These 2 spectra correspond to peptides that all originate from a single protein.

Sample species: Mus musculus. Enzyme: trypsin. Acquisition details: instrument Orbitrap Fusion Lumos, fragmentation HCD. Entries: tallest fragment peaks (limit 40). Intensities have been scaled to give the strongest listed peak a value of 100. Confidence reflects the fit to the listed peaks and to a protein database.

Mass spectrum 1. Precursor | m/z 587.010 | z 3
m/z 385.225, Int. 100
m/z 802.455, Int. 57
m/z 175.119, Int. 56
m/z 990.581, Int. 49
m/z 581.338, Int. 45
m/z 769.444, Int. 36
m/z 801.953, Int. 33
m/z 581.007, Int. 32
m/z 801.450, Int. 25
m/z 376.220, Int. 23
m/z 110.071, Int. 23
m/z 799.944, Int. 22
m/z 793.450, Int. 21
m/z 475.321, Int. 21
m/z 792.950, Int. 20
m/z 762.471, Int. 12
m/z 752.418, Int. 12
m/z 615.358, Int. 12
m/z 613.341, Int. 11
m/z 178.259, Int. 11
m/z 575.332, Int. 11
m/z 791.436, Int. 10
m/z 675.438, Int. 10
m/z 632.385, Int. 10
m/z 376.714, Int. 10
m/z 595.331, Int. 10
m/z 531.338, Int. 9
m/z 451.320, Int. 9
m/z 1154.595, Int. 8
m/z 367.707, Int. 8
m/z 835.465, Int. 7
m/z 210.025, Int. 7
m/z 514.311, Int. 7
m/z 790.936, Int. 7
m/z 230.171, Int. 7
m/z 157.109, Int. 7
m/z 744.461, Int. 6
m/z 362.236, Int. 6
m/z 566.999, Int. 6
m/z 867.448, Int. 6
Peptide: [+304.2071]-GLLSSLDHTSIRR
ID confidence: 99%
Alternatives: none found
Explained peaks: Imm-H at 110.071, y1-H2O at 157.109, y1 at 175.119, b1 at 362.236, y6-H2O²⁺ at 376.220, y6-NH3²⁺ at 376.714, y6²⁺ at 385.225, b2 at 475.321, y4-NH3 at 514.311, y4 at 531.338, precursor-H2O³⁺ at 581.007, precursor-NH3³⁺ at 581.338, y5-NH3 at 615.358, y5 at 632.385, b4 at 675.438, b5-H2O at 744.461, y6-NH3 at 752.418, b5 at 762.471, y6 at 769.444, b12²⁺ at 792.950, b12²⁺ iso1 at 793.450, y7-NH3 at 867.448, b7 at 990.581, y10-NH3 at 1154.595

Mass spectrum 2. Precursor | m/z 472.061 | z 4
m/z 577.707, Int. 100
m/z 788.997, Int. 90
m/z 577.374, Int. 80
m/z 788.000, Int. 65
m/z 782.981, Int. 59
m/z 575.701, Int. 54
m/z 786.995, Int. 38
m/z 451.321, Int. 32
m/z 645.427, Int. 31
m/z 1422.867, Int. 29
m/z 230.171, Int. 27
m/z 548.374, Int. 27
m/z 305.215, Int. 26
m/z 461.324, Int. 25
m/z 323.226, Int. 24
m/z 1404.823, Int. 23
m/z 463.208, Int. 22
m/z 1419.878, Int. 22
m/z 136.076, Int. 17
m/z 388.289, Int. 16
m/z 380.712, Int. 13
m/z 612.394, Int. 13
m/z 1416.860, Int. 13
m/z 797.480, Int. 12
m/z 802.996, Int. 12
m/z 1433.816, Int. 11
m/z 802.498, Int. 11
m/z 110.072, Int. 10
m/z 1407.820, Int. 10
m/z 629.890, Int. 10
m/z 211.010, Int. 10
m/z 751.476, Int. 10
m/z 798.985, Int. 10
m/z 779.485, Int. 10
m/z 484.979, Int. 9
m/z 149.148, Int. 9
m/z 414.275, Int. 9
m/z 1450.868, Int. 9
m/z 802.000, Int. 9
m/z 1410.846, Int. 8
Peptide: [+304.2071]-K[+304.2071]LAYRPPK[+304.2071]
ID confidence: 99%
Alternatives: none found
Explained peaks: Imm-Y at 136.076, whole tag at 305.215, b5³⁺ at 414.275, y1 at 451.321, b3²⁺ at 461.324, y2 at 548.374, b5-NH3²⁺ at 612.394, y3 at 645.427

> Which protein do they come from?
Cytochrome c1, heme protein, mitochondrial (Cyc1, Q9D0M3).

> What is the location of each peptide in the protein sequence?
GLLSSLDHTSIRR (100-112), KLAYRPPK (318-325).

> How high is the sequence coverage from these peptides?
covered=21; length=325 residues; coverage=6%